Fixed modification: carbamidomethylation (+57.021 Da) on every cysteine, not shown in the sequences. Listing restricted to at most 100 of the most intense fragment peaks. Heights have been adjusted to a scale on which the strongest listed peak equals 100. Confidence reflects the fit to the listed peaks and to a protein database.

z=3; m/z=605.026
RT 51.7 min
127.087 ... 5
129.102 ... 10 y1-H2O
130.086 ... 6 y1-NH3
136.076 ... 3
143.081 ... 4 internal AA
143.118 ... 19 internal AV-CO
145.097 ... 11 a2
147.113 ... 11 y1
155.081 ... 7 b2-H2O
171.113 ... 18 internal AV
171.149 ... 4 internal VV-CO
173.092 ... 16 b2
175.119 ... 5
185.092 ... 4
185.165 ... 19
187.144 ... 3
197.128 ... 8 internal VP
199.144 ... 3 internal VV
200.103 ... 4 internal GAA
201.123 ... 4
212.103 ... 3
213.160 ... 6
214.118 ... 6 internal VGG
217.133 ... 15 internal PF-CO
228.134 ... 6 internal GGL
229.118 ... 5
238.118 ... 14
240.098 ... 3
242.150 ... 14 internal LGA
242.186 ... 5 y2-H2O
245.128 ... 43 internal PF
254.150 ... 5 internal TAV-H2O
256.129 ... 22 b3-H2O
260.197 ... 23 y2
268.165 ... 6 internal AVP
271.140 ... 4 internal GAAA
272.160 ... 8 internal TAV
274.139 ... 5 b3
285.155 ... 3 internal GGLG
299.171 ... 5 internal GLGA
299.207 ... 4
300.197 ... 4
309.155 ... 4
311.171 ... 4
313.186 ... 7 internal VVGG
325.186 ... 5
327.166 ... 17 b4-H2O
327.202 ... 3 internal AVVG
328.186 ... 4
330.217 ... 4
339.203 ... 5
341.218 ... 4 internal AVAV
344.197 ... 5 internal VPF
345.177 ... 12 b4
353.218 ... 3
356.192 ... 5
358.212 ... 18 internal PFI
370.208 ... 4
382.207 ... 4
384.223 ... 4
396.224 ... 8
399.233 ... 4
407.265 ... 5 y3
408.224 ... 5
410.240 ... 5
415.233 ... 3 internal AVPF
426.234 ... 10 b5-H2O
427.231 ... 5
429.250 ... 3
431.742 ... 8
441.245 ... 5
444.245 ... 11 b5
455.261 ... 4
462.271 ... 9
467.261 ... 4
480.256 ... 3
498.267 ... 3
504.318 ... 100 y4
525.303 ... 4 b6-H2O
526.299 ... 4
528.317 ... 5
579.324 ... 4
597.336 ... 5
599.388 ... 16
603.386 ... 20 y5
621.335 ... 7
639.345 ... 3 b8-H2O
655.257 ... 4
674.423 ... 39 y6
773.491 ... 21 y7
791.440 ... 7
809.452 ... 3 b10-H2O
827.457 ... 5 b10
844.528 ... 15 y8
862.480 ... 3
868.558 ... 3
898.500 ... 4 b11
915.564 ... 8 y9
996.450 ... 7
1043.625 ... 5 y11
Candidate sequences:
1. ATTAVVGGLGAAAVAVPFIK (firm, 99%)
Theoretical neutral mass: 1812.0509 Da
Source protein: Ubiquinol-cytochrome c reductase iron-sulfur subunit (VSAL_I2662, B6ELJ3)
Protein positions: 21-40
Neutral mass: 1812.056 Da
Termini: one end was not made by the enzyme
Residues the ladder does not order: A1-T2, V6-L9

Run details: The sample comes from Aliivibrio salmonicida LFI1238. Protease used: trypsin. Spectra were acquired by HCD fragmentation; the instrument was Q Exactive.